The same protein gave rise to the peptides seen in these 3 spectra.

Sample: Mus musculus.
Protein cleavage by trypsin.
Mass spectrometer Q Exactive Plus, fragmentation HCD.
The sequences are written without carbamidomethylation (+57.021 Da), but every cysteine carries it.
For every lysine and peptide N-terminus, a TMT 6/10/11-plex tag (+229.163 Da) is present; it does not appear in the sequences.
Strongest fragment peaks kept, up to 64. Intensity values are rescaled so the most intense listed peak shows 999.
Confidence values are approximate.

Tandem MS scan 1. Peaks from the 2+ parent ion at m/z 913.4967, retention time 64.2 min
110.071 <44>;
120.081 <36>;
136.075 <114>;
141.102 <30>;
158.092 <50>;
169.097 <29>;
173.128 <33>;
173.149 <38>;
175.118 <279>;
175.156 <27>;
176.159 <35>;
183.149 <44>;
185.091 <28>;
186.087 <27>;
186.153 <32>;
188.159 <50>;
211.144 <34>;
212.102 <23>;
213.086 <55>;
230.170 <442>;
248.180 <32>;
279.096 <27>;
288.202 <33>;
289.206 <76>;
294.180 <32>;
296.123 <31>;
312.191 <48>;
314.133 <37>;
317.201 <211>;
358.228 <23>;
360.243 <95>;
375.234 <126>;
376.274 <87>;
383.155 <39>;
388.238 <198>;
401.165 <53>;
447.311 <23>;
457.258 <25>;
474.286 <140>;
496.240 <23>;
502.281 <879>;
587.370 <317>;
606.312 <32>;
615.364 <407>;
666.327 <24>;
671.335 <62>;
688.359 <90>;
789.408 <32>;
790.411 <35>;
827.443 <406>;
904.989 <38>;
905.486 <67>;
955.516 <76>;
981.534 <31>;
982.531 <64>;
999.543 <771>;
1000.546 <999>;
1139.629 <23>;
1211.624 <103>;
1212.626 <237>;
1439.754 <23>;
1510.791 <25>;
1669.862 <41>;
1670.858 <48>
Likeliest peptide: SANIPDPLTPSESIR (confident, 99%)
Peak annotations:
mz,ion
175.118,y1
288.202,y2
375.234,y3
688.359,y6
789.408,y7
999.543,y9
1211.624,y11
606.312,y11++
317.201,b1
388.238,b2
502.281,b3
615.364,b4
827.443,b6
158.092,y1-NH3
671.335,y6-NH3
981.534,y9-H2O
289.206,a1
360.243,a2
474.286,a3
587.370,a4
183.149,int. IP-CO
185.091,int. PS
186.087,int. AN
211.144,int. IP
213.086,int. PD
294.180,int. PLT-H2O
296.123,int. PSE-H2O
312.191,int. PLT
314.133,int. PSE
401.165,int. PSES
230.170,whole tag

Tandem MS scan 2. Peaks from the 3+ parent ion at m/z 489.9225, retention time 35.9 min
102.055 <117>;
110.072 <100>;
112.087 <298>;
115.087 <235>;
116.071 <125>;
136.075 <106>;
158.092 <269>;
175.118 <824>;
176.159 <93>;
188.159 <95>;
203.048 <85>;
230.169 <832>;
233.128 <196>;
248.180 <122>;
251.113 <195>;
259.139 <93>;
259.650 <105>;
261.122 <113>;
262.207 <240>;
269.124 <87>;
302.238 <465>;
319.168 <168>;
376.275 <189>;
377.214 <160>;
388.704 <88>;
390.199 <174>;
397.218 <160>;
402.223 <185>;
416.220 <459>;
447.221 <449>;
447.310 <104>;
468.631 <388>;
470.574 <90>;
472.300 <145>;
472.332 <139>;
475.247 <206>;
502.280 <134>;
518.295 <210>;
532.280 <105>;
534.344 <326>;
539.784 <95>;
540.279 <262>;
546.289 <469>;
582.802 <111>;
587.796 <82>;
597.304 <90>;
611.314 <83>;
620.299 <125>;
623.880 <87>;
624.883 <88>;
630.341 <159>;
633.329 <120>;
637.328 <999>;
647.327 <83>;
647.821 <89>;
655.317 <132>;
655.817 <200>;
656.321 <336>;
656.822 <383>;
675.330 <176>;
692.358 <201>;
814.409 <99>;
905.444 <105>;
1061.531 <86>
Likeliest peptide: CGVERPYTTR (confident, 99%)
Peak annotations:
mz,ion
175.118,y1
377.214,y3
540.279,y4
637.328,y5
319.168,y5++
397.218,y6++
539.784,y9++
390.199,b1
447.221,b2
546.289,b3
675.330,b4
416.220,b5++
647.327,b9++
158.092,y1-NH3
259.139,y2-NH3
620.299,y5-NH3
388.704,y6-NH3++
905.444,y7-NH3
1061.531,y9-NH3
814.409,b5-NH3
587.796,b8-H2O++
518.295,a3
233.128,int. PY-CO
261.122,int. PY
102.055,imm. E
112.087,imm. R-NH3
136.075,imm. Y
230.169,whole tag

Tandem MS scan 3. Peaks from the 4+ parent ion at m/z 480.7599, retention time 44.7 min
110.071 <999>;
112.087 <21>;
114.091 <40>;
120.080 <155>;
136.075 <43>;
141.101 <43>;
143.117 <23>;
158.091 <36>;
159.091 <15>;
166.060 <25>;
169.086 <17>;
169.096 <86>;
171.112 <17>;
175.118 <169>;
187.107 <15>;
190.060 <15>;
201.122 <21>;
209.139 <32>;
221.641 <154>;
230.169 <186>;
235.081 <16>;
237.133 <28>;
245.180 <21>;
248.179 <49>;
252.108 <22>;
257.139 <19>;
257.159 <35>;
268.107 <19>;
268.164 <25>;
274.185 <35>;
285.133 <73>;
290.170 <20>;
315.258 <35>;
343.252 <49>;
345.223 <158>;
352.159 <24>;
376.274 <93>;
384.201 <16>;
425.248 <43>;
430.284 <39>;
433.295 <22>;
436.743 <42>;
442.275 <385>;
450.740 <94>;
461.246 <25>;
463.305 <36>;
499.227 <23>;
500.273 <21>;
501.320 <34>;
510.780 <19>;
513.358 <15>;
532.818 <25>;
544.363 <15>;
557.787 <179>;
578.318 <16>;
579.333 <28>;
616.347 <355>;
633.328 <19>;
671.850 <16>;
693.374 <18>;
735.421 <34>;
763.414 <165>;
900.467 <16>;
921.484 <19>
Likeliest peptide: ISADFHVDLNHPAVR (confident, 99%)
Peak annotations:
mz,ion
175.118,y1
274.185,y2
345.223,y3
442.275,y4
221.641,y4++
579.333,y5
290.170,y5++
693.374,y6
921.484,y8
461.246,y8++
510.780,y9++
343.252,b1
430.284,b2
501.320,b3
616.347,b4
763.414,b5
900.467,b6
450.740,b6++
500.273,b7++
557.787,b8++
158.091,y1-NH3
257.159,y2-NH3
425.248,y4-NH3
315.258,a1
735.421,a5
141.101,int. PA-CO
143.117,int. AV-CO
169.096,int. PA
171.112,int. AV
209.139,int. HV-CO
237.133,int. HV
252.108,int. NH
257.139,int. FH-CO
268.164,int. PAV
285.133,int. FH
352.159,int. HVD
384.201,int. FHV
499.227,int. DFHV
110.071,imm. H
112.087,imm. R-NH3
120.080,imm. F
230.169,whole tag

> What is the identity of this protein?
Dedicator of cytokinesis protein 10 (Dock10, Q8BZN6).